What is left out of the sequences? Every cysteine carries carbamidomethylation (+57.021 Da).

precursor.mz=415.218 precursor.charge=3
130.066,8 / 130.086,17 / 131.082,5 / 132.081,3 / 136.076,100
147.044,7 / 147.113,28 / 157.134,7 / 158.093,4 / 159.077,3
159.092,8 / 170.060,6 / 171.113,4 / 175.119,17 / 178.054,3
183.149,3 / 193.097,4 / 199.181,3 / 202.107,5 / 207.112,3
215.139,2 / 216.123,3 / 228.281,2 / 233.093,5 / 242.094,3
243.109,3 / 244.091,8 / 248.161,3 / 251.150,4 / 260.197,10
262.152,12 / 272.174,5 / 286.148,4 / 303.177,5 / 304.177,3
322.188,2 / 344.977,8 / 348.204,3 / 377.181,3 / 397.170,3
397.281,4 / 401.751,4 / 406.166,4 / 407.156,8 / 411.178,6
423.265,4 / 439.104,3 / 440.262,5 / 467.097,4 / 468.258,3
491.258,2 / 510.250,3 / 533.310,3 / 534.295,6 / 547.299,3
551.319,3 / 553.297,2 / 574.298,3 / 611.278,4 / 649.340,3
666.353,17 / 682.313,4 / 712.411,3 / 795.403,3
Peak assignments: 175.119 y1, 262.152 y2, 377.181 y3, 611.278 y5, 682.313 y6, 795.403 y7, 158.093 y1-NH3, 216.123 b4-H2O++, 171.113 a2, 322.188 internal-HLA, 348.204 internal-PLH, 136.076 Y immonium
Interpretation: TPLHLAAYDSR (firm)
Calculated monoisotopic mass: 1242.6357 Da | Bonds covered: 6 of 10 | From protein: RHD domain-containing protein (100124425, A0A8R2LW60) | Location: 731-741 | Measured neutral mass: 1242.632 Da | Order taken from the database: T1-H4, A7-Y8

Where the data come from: Organism of origin: Bombyx mori. The sample: material: whole animal; time: egg, freshly laid (white); stage: egg. The protease here was trypsin. Data were collected with HCD fragmentation on Orbitrap Exploris 480.